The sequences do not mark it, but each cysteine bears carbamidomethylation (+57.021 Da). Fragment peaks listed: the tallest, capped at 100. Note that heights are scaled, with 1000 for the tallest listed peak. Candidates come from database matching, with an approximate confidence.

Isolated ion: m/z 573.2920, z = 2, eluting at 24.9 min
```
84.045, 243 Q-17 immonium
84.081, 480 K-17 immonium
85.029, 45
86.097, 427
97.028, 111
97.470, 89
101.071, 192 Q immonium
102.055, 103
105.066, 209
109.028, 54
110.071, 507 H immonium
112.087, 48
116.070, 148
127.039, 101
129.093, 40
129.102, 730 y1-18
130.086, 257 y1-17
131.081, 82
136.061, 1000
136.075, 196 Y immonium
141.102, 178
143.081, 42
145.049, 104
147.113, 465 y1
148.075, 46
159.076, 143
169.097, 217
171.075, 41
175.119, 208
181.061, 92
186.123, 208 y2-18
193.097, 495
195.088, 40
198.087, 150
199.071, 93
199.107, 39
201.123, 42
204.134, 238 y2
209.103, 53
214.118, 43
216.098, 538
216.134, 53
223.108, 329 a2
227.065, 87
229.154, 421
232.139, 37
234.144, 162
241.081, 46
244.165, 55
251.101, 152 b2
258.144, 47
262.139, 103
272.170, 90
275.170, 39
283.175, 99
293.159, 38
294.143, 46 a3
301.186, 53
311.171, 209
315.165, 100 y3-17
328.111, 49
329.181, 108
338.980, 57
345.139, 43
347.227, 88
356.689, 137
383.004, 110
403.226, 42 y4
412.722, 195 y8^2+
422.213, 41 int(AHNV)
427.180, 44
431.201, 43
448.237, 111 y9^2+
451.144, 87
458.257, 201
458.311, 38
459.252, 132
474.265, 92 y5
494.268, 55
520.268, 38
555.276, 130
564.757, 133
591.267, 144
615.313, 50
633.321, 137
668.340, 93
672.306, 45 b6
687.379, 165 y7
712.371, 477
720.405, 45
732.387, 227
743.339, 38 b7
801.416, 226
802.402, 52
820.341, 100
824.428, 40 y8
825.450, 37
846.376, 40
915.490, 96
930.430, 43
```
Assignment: SYAHNVAAQGK
Confidence: 99%
Also possible: nothing close
Molecular formula: C49H76N16O16
Monoisotopic mass: 1144.5625 Da
Mass error: +6.0 ppm
Share of listed intensity explained: 33%
Cleavages seen: 7 of 10
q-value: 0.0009
Protein match: Rab GDP dissociation inhibitor alpha (Gdi1, P50396)
Residues: 338-348
Protein's organism: Mus musculus
Observed mass: 1144.569 Da
Order not shown by the fragments: S1-Y2, N5-V6, A8-Q9

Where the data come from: Organism(s): Mus musculus. The sample: genotype: wild type. The proteins underwent trypsin digestion. Fragmentation by HCD; spectra measured on Q Exactive Plus.